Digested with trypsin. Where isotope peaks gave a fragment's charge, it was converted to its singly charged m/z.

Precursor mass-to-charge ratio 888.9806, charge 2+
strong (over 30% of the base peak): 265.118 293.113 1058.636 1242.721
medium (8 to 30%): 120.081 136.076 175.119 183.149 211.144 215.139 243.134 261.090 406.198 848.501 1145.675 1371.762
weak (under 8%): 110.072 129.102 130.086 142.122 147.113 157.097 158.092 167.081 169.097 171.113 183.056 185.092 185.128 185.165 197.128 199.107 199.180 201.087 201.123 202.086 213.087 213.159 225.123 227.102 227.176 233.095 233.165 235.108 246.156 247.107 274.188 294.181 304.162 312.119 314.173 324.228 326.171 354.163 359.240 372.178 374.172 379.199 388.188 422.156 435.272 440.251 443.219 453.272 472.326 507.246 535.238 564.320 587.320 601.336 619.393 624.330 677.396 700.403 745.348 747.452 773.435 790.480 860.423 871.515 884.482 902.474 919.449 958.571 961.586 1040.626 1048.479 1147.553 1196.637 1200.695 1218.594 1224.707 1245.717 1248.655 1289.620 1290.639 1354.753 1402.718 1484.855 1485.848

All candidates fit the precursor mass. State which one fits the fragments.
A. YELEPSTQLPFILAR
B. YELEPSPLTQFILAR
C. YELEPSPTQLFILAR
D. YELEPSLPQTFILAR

Option B.

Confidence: very high, 99%
What each peak is: 120.081 imm F; 136.076 imm Y; 157.097 PS-CO internal; 158.092 y1-NH3; 167.081 PS-H2O internal; 175.119 y1; 183.149 PL-CO internal; 185.092 PS internal; 185.128 LA internal; 197.128 LT-H2O internal; 199.107 EP-CO internal; 199.180 IL-CO internal; 211.144 PL internal; 215.139 LT internal; 225.123 EL-H2O internal; 227.102 EP internal; 227.176 IL internal; 243.134 EL internal; 246.156 y2; 265.118 a2; 293.113 b2; 354.163 ELE-H2O internal; 359.240 y3; 372.178 ELE internal; 388.188 b3-H2O; 406.198 b3; 440.251 PLTQ internal; 472.326 y4; 507.246 a4; 535.238 b4; 587.320 PLTQF internal; 619.393 y5; 700.403 PLTQFI internal; 747.452 y6; 848.501 y7; 961.586 y8; 1040.626 y9-H2O; 1058.636 y9; 1145.675 y10; 1224.707 y11-H2O; 1242.721 y11; 1371.762 y12; 1484.855 y13; 1485.848 y13+i